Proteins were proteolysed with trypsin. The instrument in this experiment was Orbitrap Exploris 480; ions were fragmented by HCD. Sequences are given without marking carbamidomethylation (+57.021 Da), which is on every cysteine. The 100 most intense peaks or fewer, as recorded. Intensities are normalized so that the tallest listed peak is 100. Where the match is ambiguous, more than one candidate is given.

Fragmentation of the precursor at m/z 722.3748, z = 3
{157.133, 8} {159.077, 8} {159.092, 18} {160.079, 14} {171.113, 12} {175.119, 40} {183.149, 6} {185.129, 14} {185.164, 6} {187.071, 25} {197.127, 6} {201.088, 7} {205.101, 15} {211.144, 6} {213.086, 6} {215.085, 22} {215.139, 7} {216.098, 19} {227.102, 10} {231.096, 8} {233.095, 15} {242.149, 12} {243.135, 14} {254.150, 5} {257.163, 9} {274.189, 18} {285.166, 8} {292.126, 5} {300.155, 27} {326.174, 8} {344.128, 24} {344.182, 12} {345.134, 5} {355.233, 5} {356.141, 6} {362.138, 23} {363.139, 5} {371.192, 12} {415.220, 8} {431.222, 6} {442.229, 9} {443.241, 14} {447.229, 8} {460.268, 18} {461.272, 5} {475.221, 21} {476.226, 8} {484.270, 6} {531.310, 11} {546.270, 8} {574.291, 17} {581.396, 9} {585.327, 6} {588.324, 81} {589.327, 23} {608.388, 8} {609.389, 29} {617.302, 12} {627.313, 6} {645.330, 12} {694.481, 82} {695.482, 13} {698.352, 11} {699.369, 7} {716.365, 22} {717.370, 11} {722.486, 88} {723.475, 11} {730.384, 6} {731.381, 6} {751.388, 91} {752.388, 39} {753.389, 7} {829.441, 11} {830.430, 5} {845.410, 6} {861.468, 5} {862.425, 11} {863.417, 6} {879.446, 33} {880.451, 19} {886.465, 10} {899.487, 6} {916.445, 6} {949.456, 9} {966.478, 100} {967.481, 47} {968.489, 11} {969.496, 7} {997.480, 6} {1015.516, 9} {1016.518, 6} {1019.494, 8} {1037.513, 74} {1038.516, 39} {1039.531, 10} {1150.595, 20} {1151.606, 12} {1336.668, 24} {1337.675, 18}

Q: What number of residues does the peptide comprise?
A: Residue count: 20.

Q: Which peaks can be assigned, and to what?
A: y(1) (175.119); y(2) (274.189); y(3) (460.268); y(4) (531.310); y(5) (588.324); y(6) (751.388); y(7) (879.446); y(8) (966.478); y(9) (1037.513); y(10) (1150.595); y(12) (1336.668); b(2) (233.095); b(3) (362.138); b(4) (475.221); b(5) (574.291); b(6) (645.330); b(7) (716.365); b(8) (829.441); b(9) (886.465); b(10) (1015.516); y(2)-NH3 (257.163); y(3)-NH3 (443.241); y(7)-NH3 (862.425); y(8)-NH3 (949.456); y(9)-H2O (1019.494); b(2)-H2O (215.085); b(3)-H2O (344.128); b(6)-H2O (627.313); b(7)-H2O (698.352); a(2) (205.101); a(4) (447.229); int(AL-CO) (157.133); int(AS) (159.077); int(VA) (171.113); int(AL) (185.129); int(GE) (187.071); int(TE-H2O) (213.086); int(EL-CO) (215.139); int(SQ) (216.098); int(TE) (231.096); int(VAA) (242.149); int(EL) (243.135); int(QY) (292.126); int(LGE) (300.155); int(TEL) (344.182); int(LVAA) (355.233); int(ALGE) (371.192); Imm-W (159.092); b(3)-H2O M+1 (345.134); b(3) M+1 (363.139); y(3) M+1 (461.272); b(4) M+1 (476.226); y(5) M+1 (589.327); b(7) M+1 (717.370); y(6) M+1 (752.388); y(6) M+2 (753.389); y(7) M+1 (880.451); y(8) M+1 (967.481); y(8) M+2 (968.489); y(8) M+3 (969.496); b(10) M+1 (1016.518); y(9) M+1 (1038.516); y(10) M+1 (1151.606); y(12) M+1 (1337.675)

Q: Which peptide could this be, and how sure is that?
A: MTELVAALGELASQYGAWVR
Match probability: 99%
Close rivals: none

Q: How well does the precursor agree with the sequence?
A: The theoretical value, m/z 722.3735, yields a relative error of +1.8 ppm.

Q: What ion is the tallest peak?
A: The ion at m/z 966.478 is y(8), corresponding to the last 8 residues (SQYGAWVR), charge 1+.